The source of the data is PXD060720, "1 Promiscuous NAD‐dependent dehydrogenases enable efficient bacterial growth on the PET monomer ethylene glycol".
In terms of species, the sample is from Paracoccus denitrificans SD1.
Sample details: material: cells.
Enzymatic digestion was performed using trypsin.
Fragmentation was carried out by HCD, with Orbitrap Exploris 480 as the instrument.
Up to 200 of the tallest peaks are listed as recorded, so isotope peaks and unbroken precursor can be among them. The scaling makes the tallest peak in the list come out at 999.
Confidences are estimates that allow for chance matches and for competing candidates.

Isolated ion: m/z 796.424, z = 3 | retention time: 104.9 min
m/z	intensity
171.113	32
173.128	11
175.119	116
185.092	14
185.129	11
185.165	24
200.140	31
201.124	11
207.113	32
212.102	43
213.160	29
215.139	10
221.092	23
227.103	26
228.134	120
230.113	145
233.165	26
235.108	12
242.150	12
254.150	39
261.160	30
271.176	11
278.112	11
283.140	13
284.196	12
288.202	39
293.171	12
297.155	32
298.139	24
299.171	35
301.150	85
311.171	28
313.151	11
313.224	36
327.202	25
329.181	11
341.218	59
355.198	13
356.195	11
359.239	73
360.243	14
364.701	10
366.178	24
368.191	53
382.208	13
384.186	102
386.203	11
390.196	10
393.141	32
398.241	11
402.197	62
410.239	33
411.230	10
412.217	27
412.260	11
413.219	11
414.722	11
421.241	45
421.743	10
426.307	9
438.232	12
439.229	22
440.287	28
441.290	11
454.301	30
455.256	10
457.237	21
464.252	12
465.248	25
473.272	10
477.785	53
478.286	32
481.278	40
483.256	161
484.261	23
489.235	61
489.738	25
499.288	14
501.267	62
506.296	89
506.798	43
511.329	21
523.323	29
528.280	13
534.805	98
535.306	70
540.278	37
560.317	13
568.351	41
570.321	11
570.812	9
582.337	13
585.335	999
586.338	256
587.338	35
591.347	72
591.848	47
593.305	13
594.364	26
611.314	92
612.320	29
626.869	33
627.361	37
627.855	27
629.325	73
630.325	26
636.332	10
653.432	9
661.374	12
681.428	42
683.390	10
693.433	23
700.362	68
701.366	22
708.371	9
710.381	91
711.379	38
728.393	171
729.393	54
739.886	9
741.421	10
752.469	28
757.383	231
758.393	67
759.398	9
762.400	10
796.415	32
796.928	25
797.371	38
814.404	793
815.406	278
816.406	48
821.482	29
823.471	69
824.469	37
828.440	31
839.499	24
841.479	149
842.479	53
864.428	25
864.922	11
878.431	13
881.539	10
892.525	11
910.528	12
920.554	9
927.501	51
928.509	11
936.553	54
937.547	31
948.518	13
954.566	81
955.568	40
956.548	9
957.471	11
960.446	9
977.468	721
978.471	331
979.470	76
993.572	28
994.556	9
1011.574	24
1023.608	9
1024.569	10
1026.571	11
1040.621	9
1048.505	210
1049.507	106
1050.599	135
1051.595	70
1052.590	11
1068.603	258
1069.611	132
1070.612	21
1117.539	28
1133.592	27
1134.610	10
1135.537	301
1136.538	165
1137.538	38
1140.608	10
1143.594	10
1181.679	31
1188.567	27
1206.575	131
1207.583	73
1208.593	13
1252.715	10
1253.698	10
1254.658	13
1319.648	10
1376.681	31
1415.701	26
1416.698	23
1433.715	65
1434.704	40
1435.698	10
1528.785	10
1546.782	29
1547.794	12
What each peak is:
175.119,y1 +R
288.202,y2 +I
359.239,y3 +A
585.335,y5 +PE
293.171,y5^2
700.362,y6 +D
757.383,y7 +G
814.404,y8 +G
977.468,y9 +Y
489.235,y9^2
1048.505,y10 +A
1135.537,y11 +S
1206.575,y12 +A
1319.648,y13 +L
1376.681,y14 +G
1546.782,y16 +LG
230.113,b3 +TGA
301.150,b4 +A
402.197,b5 +T
501.267,b6 +V
629.325,b8 +GA
728.393,b9 +V
841.479,b10 +I
954.566,b11 +L
1011.574,b12 +G
1068.603,b13 +G
1181.679,b14 +L
1252.715,b15 +A
271.176,y2-17
960.446,y9-17
1188.567,y12-18
1415.701,y15-18
1528.785,y16-18
1134.610,y25-18^2
212.102,b3-18
283.140,b4-18
384.186,b5-18
483.256,b6-18
540.278,b7-18
611.314,b8-18
710.381,b9-18
823.471,b10-18
936.553,b11-18
993.572,b12-18
1050.599,b13-18
473.272,a6
171.113,int. AV
173.128,int. TV-28
185.129,int. LA
185.165,int. VI-28
201.124,int. TV
207.113,int. AY-28
213.160,int. VI
221.092,int. YG
227.103,int. PE
228.134,int. VGA
235.108,int. AY
242.150,int. GLA
278.112,int. YGG
284.196,int. AVI
298.139,int. PEA
299.171,int. GGLA
327.202,int. VGAV
329.181,int. ATVG
341.218,int. GAVI
393.141,int. YGGD
360.243,y3 13C
484.261,b6-18 13C
489.738,y9^2 13C
586.338,y5 13C
587.338,y5 13C2
612.320,b8-18 13C
630.325,b8 13C
701.366,y6 13C
711.379,b9-18 13C
729.393,b9 13C
758.393,y7 13C
759.398,y7 13C2
815.406,y8 13C
816.406,y8 13C2
824.469,b10-18 13C
842.479,b10 13C
955.568,b11 13C
978.471,y9 13C
979.470,y9 13C2
1049.507,y10 13C
1051.595,b13-18 13C
1052.590,b13-18 13C2
1069.611,b13 13C
1070.612,b13 13C2
1136.538,y11 13C
1137.538,y11 13C2
1207.583,y12 13C
1208.593,y12 13C2
1416.698,y15-18 13C
1547.794,y16 13C
Sequences that fit:
1) TGAATVGAVILGGLASAYGGDPEAIR 99%
Calculated monoisotopic mass: 2386.2492 Da
Cleavages seen: 21 of 25
Observed mass: 2386.250 Da
Order taken from the database: T1-A3, G7-A8, P22-E23